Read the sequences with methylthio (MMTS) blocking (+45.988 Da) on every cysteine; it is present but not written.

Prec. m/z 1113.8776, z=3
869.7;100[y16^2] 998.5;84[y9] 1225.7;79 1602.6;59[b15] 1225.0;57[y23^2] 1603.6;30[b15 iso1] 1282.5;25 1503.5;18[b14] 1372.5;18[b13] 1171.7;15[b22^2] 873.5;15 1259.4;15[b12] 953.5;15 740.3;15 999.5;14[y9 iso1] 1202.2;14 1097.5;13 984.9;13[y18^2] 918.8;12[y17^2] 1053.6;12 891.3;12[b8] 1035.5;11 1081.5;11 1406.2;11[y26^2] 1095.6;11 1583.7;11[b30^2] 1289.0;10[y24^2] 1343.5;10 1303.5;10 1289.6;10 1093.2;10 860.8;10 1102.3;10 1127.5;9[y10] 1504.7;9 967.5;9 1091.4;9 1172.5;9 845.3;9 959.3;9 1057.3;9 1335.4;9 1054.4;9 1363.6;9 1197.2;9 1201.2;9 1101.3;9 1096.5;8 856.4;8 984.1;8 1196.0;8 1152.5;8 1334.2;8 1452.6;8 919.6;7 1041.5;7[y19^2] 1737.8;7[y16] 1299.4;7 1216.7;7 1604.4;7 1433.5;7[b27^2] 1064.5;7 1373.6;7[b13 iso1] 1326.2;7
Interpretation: NGDELSFQPGDVIMVPISQNAEPGWLAGELR
ID confidence: 90%
Mods: none; Mass error: -3.9 ppm; Intensity explained: 51%; Neutral mass: 3338.611 Da

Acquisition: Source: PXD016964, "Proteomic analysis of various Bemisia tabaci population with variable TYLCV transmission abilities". This one is from Bemisia tabaci. The sample: material: whole adult insects; medium: cotton seedlings. The peptides result from digestion with trypsin. Instrument for these spectra: LTQ Orbitrap Velos. Fragments were measured at unit resolution, so match them within 0.5 m/z.